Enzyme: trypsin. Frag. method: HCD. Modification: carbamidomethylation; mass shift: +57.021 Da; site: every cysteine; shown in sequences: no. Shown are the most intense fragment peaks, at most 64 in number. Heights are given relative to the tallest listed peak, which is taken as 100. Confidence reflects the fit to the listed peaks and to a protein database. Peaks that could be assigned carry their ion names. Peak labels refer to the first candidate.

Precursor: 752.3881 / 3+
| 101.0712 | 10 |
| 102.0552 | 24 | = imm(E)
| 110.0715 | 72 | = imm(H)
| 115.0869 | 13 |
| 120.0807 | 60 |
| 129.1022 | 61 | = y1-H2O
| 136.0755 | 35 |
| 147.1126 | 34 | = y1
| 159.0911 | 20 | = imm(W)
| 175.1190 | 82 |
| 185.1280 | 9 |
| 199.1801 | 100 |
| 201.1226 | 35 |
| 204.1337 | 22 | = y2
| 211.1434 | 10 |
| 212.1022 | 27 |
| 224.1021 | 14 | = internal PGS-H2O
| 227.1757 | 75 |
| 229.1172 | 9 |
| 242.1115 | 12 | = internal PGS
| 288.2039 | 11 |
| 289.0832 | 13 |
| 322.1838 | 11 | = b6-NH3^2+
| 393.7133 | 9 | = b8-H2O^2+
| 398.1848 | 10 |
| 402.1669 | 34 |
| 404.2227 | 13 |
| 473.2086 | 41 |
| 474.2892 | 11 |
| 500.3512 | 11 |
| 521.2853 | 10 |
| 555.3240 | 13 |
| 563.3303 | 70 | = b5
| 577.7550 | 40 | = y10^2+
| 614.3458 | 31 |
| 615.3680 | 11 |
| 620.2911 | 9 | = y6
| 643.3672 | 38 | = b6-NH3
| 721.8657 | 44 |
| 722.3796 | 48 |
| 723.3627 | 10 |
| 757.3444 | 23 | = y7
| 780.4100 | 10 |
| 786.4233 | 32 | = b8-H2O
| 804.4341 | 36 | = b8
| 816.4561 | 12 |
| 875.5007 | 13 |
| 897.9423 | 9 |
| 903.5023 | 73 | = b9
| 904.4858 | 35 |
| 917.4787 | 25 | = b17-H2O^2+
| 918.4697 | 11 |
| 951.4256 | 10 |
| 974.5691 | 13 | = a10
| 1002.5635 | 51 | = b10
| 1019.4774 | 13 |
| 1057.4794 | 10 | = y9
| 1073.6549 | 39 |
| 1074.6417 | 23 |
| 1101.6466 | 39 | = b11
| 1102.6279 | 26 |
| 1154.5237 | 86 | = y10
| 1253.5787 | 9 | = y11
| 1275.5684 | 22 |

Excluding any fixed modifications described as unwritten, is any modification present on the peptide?
Yes, the peptide is modified: acetylation on the N-terminus.

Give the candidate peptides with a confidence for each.
[+42.0106]-ARPPVPGSVVVPNWHESAEGK (prob. 99%)

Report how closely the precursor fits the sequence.
Calc. m/z 752.3904, error -3.1 ppm.

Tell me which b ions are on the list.
b5, b8, b9, b10 and b11.